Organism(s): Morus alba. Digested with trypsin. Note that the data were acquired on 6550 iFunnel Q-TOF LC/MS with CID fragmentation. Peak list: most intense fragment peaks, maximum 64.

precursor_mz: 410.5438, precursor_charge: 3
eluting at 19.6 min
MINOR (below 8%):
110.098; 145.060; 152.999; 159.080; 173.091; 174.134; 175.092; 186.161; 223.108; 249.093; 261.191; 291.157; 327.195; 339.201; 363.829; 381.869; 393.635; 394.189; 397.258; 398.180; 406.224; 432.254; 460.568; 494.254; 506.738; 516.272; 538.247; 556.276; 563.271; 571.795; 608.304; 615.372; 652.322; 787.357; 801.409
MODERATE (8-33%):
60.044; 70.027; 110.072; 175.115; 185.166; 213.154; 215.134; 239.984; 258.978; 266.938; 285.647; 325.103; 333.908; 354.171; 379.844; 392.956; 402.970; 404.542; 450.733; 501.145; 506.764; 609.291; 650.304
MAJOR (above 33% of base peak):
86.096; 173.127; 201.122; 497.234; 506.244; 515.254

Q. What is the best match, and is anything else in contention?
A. SIELHSATESR
How sure: 99%

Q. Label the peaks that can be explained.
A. 173.127 [a2], 515.254 [y9++], 201.122 [b2], 86.096 [imm(L/I)], 506.244 [y9-H2O++], 404.542 [precursor-H2O+++], 110.072 [imm(H)], 60.044 [a1], 650.304 [y6], 450.733 [y8++], 506.738 [y9-NH3++], 173.091 [int. AT], 563.271 [y5], 394.189 [y7++], 571.795 [y10++], 787.357 [y7]

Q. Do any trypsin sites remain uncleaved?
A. None.